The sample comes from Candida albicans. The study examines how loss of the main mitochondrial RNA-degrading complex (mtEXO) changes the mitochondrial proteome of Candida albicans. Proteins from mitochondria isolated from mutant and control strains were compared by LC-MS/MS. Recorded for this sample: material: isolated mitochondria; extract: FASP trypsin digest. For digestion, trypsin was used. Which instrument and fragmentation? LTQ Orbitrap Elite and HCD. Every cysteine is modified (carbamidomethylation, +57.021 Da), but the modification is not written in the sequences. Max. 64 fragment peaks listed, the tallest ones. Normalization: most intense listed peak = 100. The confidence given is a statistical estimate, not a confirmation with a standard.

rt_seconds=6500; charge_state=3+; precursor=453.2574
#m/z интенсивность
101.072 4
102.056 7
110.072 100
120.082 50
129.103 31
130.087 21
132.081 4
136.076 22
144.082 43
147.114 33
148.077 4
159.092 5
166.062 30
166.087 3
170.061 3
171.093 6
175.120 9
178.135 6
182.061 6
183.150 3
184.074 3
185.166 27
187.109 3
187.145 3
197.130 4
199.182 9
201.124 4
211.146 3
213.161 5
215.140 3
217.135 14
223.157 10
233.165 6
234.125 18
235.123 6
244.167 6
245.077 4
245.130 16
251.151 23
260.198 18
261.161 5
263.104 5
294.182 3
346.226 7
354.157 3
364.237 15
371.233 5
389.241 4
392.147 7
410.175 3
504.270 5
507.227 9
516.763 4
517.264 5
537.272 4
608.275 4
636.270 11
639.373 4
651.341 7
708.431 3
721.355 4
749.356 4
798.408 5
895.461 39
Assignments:
- 147.114: y1 +K
- 260.198: y2 +L
- 389.241: y3 +E
- 504.270: y4 +D
- 651.341: y5 +F
- 798.408: y6 +F
- 895.461: y7 +P
- 516.763: y8^2+ +H
- 213.161: b2 +VL
- 129.103: y1-18
- 130.087: y1-17
- 371.233: y3-18
- 185.166: a2
- 217.135: internal-PF-28
- 223.157: internal-IH-28
- 245.077: internal-DE
- 245.130: internal-PF
- 251.151: internal-IH
- 263.104: internal-FD
- 364.237: internal-LIH
- 392.147: internal-FDE
- 410.175: internal-FFD
- 507.227: internal-PFFD
- 636.270: internal-PFFDE
- 749.356: internal-PFFDEL
- 102.056: E immonium
- 110.072: H immonium
- 120.082: F immonium
- 517.264: y8^2+ M+1
Call: VLIHPFFDELK (99%)
PTMs: none | Cleavages seen: 9 of 10 | Taxon: Candida albicans | Observed mass: 1356.750 Da | Order not shown by the fragments: V1-L2